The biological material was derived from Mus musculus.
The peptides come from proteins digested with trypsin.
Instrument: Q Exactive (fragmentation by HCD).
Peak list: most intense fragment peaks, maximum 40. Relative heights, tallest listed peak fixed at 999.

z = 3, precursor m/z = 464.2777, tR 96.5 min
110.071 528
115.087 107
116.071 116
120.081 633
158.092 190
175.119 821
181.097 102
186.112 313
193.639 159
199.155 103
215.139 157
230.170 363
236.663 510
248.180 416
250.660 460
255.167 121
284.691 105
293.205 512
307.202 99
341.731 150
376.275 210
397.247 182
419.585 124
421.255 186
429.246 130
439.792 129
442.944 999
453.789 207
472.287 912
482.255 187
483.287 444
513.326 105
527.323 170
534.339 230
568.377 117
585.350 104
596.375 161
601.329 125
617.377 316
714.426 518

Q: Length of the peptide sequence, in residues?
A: 9 amino acid residues.

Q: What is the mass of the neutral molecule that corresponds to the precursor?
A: It comes to 1389.811 Da, via (m/z − 1.00728) × 3.

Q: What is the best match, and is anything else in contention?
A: {"[TMT6plex]-RNIPM[Oxidation]LFVR": "99%"}

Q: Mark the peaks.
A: imm F 120.08 | y1-NH3 158.09 | y1 175.12 | b1^2+ 193.64 | cleaved tag 230.17 | b2^2+ 250.66 | b3^2+ 307.20 | y3 421.26 | b5^2+ 429.25 | prec-CH4SO^3+ 442.94 | b2-NH3 483.29 | y4 534.34 | b3-NH3 596.38 | y5-CH4SO 617.38 | y6-CH4SO 714.43

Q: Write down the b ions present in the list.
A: b1, b2, b3 and b5.

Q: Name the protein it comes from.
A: U6 snRNA-associated Sm-like protein LSm3 (Lsm3, P62311), residues 80 to 88.

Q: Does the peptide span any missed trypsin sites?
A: 1 skipped, after R1.